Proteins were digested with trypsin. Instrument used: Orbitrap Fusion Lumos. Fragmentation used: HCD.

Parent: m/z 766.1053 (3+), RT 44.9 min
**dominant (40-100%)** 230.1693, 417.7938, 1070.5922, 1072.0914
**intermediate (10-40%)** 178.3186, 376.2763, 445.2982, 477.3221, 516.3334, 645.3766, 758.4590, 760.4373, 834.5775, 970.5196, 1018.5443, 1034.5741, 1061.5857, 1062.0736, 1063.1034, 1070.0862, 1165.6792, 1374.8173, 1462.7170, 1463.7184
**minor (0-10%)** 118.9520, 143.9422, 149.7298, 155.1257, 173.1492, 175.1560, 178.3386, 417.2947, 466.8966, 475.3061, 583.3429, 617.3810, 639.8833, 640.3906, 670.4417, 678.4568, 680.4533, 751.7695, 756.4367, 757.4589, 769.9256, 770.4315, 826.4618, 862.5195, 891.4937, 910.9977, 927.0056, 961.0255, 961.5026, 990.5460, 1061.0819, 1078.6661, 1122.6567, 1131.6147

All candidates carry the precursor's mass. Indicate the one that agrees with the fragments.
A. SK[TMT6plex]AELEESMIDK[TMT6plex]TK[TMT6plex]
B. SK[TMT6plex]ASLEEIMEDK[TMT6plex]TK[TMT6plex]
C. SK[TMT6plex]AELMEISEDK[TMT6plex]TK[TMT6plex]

Answer C: SK[TMT6plex]AELMEISEDK[TMT6plex]TK[TMT6plex]. Matched b and y ions per candidate: 13 for A, 10 for B and 18 for C.

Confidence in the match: high, 99%
Ion assignments: intact tag (230.17), y1 (376.28), a2 (417.29), y3++ (417.79), b2 (445.30), y4++ (475.31), y2 (477.32), b3 (516.33), y6++ (583.34), a4 (617.38), y7++ (639.88), y7++ isotope (640.39), b4 (645.38), b5 (758.46), precursor-NH3+++ (760.44), y9++ (769.93), y9++ isotope (770.43), y10++ (826.46), y3 (834.58), b13++ (961.03), a7 (990.55), b7 (1018.54), b8 (1131.61), y6 (1165.68), b11 (1462.72), b11 isotope (1463.72)